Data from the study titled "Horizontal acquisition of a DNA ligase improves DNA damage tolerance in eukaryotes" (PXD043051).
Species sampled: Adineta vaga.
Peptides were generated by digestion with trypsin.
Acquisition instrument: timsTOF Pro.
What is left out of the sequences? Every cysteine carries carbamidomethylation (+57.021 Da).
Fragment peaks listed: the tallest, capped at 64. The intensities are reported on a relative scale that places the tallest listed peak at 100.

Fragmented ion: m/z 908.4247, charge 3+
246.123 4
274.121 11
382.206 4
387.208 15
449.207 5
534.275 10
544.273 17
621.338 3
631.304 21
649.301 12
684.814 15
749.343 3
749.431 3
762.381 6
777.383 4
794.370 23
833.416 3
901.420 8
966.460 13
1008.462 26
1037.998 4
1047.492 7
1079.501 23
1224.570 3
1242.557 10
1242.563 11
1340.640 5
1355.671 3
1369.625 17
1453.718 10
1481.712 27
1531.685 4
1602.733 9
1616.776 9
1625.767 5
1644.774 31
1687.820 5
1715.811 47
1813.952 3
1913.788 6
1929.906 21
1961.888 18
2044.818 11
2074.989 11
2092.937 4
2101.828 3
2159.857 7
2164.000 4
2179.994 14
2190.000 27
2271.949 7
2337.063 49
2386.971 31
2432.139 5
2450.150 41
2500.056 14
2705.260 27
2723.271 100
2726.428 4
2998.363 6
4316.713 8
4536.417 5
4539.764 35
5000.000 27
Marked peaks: 274.121 b2 | 387.208 b3 | 534.275 b4 | 544.273 y5 | 631.304 y6 | 649.301 b5 | 684.814 b12++ | 762.381 b6 | 794.370 y7 | 1008.462 y9 | 1037.998 y19++ | 1079.501 y10 | 1242.563 y11 | 1453.718 a13 | 1481.712 b13 | 1616.776 a14 | 1644.774 b14 | 1687.820 a15 | 1715.811 b15 | 1929.906 b17 | 1961.888 y18 | 2074.989 y19 | 2179.994 b19 | 2190.000 y20 | 2337.063 y21 | 2432.139 y22-H2O | 2450.150 y22 | 2723.271 parent
Top hit: CLLFDLPGHADEIYAVDYSPDGQK (prob. 99%)
Mods: only the fixed ones
Calculated monoisotopic mass: 2722.2585 Da
Mass error: -2.3 ppm
Intensity explained: 66%
Residues whose order the peaks leave open: C1-L2, P7-E12, V16-D17, P20-K24